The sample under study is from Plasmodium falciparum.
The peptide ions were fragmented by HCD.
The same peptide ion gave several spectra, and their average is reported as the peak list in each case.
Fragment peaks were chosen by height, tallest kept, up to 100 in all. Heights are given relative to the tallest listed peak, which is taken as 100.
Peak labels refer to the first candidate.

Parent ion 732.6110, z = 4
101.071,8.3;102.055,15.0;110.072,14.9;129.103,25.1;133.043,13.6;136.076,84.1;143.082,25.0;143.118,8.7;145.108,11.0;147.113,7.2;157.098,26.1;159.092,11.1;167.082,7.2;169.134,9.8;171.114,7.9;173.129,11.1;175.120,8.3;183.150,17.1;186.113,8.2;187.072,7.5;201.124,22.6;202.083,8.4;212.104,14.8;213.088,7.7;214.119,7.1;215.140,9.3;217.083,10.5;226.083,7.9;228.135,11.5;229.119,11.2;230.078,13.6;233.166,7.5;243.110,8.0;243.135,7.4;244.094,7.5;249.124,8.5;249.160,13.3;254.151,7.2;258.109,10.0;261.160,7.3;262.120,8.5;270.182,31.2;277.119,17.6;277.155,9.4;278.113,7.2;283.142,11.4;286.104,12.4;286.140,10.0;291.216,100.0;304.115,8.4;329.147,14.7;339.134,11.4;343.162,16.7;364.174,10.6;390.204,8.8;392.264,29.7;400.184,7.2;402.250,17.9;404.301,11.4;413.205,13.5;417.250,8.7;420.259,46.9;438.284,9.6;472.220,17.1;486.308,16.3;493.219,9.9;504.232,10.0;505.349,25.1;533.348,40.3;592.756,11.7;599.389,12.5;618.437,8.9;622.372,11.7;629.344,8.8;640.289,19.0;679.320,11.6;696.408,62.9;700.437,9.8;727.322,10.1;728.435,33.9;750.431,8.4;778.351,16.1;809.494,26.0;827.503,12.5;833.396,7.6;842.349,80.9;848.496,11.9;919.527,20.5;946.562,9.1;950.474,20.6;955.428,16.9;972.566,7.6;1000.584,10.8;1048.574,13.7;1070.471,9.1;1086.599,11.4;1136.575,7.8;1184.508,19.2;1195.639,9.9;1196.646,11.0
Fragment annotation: y1 +K(itraq4) = 291.216, y2 +E = 420.259, y3 +L = 533.348, y4 +Y = 696.408, y5 +L = 809.494, y6 +Y = 972.566, y7 +N = 1086.599, b3 +(itraq4)-NM(ox)S = 493.219, b4 +F = 640.289, b5 +S = 727.322, b6 +D = 842.349, b7 +I = 955.428, b9 +ND = 1184.508, y2-H2O = 402.250, y8-H2O = 1196.646, b6-CH4SO = 778.351, internal-SES-H2O = 286.104, internal-SES = 304.115, internal-DIN = 343.162, Imm-Q = 101.071, Imm-E = 102.055, Imm-Y = 136.076, whole tag = 145.108
Call: (itraq4)-NM(ox)SFSDINDLSESIQNYLYLEK(itraq4) (prob. 0.99)
Modified residues: an iTRAQ 4-plex tag on the N-terminus, oxidation on M2 and an iTRAQ 4-plex tag on K22 | Calculated monoisotopic mass: 2926.4150 Da | Share of listed intensity explained: 41% | Residues the ladder does not order: N1-S3, N8-D9, L10-Q15